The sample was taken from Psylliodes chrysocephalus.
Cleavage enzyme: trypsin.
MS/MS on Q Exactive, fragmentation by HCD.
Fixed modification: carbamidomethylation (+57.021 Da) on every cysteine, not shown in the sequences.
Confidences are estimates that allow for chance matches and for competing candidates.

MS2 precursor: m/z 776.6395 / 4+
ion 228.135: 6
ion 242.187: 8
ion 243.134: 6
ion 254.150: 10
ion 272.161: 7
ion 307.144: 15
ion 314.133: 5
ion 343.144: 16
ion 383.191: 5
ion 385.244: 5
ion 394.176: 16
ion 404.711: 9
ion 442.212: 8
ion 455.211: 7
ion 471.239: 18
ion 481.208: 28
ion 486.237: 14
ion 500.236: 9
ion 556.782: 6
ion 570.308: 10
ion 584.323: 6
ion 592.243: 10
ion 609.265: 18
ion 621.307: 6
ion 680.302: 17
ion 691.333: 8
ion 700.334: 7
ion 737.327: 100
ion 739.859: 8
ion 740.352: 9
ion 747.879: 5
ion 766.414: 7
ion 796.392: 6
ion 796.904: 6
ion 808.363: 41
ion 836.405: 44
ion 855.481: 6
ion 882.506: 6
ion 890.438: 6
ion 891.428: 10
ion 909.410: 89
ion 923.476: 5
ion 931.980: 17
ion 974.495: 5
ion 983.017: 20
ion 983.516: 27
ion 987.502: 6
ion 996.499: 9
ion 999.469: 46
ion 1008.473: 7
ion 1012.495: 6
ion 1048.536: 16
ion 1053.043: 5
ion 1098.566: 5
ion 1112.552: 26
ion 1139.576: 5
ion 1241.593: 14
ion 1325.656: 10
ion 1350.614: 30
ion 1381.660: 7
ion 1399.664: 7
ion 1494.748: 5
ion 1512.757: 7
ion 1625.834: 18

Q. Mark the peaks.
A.
- 307.144: y2
- 394.176: y3
- 481.208: y4
- 609.265: y5
- 680.302: y6
- 808.363: y8
- 909.410: y9
- 455.211: y9(2+)
- 1008.473: y10
- 1350.614: y13
- 739.859: y14(2+)
- 796.392: y15(2+)
- 931.980: y18(2+)
- 996.499: y19(2+)
- 1053.043: y20(2+)
- 486.237: b4
- 836.405: b7
- 999.469: b8
- 500.236: b8(2+)
- 1112.552: b9
- 556.782: b9(2+)
- 1241.593: b10
- 621.307: b10(2+)
- 1399.664: b12
- 700.334: b12(2+)
- 1512.757: b13
- 1625.834: b14
- 983.017: b17(2+)
- 1048.536: b18(2+)
- 592.243: y5-NH3
- 923.476: y18-NH3(2+)
- 987.502: y19-H2O(2+)
- 1381.660: b12-H2O
- 691.333: b12-H2O(2+)
- 1494.748: b13-H2O
- 747.879: b13-H2O(2+)
- 974.495: b17-NH3(2+)
- 1139.576: b20-H2O(2+)
- 242.187: int(LK)
- 243.134: int(LE)
- 254.150: int(GTL-H2O)
- 272.161: int(GTL)
- 343.144: int(PNM)
- 385.244: int(GTLL)
- 442.212: int(PNMV)
- 471.239: int(KPNM)
- 983.516: b17(2+) 13C

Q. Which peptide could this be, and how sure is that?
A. ALWDHNVYLEGTLLKPNMVTAGAQSSCK
Confidence in the match: 99%

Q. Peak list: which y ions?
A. y2, y3, y4, y5, y6, y8, y9, y10, y13, y14, y15, y18, y19 and y20.

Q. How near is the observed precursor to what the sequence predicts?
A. By calculation the m/z is 776.6389, which means an error of +0.7 ppm.

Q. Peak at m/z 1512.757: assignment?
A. m/z 1512.757 is labelled b13, which refers to the first 13 residues (ALWDHNVYLEGTL), charge 1+.

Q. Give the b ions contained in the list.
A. b4, b7, b8, b9, b10, b12, b13, b14, b17 and b18.